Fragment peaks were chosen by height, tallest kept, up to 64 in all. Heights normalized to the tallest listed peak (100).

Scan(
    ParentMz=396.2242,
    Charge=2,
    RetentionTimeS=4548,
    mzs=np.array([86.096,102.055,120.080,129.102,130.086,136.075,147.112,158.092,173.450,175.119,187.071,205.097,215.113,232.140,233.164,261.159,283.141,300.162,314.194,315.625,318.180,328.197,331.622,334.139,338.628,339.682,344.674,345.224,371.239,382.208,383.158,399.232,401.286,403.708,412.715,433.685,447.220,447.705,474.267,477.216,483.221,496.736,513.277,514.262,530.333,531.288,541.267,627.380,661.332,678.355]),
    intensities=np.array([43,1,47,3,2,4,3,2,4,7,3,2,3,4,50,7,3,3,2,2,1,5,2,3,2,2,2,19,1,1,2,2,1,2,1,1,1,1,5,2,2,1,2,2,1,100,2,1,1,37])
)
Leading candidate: LFGEIGR [99%]
Modified residues: none
Theoretical neutral mass: 790.4337 Da
Matched intensity: 87%
Cleavages seen: 6 of 6
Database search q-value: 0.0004
Stretches of unproven order: none
Marked peaks: immonium L/I 86.096; immonium E 102.055; immonium F 120.080; y1-NH3 158.092; y1 175.119; int. GE 187.071; int. FG 205.097; y2-NH3 215.113; y2 232.140; a2 233.164; b2 261.159; b3 318.180; y3-NH3 328.197; int. FGE 334.139; y6++ 339.682; y3 345.224; b4 447.220; y4 474.267; y5-H2O 513.277; y5-NH3 514.262; y5 531.288; y6-NH3 661.332; y6 678.355

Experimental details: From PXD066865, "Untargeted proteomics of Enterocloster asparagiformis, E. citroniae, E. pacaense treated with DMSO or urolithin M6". Study of urolithin metabolism by gut Enterocloster species. Cultures of E. asparagiformis, E. citroniae and E. pacaense were treated with urolithin M6 or DMSO vehicle, and untargeted proteomics was used to find proteins induced by the urolithin, leading to a 10-hydroxy urolithin dehydroxylase operon (uxd). Conditions of this sample: material: cell lysate; treatment: vehicle (DMSO); time: 4 h. Proteolytic enzyme: trypsin. MS instrument: Orbitrap Fusion.